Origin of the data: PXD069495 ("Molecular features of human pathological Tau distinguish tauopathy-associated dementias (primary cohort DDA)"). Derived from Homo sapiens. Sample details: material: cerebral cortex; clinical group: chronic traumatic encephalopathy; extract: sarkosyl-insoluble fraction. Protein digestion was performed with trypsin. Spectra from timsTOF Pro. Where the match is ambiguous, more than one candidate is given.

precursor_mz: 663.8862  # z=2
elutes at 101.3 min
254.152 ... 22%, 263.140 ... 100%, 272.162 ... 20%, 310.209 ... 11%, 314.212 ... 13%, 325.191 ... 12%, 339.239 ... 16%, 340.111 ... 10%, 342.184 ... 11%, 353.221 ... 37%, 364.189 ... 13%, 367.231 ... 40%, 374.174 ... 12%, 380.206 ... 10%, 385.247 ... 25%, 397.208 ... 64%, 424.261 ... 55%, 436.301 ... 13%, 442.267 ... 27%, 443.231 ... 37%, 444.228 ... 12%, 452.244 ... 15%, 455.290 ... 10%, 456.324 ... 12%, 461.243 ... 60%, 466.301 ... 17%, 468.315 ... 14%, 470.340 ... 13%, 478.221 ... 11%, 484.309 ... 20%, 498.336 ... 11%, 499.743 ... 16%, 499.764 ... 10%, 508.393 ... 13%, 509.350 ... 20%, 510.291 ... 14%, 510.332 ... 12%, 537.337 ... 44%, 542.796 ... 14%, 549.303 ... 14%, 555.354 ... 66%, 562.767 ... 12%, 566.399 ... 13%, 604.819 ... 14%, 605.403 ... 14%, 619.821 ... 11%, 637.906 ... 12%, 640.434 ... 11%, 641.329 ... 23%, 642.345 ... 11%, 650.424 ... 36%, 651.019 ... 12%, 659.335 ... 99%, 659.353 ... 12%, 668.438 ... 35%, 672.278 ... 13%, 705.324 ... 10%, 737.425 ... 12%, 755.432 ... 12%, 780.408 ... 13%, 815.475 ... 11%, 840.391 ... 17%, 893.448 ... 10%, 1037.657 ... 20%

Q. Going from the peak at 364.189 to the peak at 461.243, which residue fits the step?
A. Peak-to-peak difference 97.054; matches proline (P), residue mass 97.053.

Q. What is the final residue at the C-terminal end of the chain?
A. Phenylalanine, written F.

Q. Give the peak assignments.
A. y2 +PF = 263.140, y3 +T = 364.189, y4 +P = 461.243, b3 +ALS = 272.162, b4 +L = 385.247, b5 +L = 498.336, b6 +G = 555.354, b7 +L = 668.438, y4-H2O = 443.231, y6-H2O = 641.329, b3-H2O = 254.152, b6-H2O = 537.337, b7-H2O = 650.424, a5 = 470.340, int LSL = 314.212, int PTPT = 397.208

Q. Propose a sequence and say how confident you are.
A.
1. ALSLLGLPTPTPF | near certain

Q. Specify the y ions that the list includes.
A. y2, y3 and y4.

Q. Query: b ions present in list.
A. b3, b4, b5, b6 and b7.

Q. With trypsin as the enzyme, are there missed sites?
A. None were missed.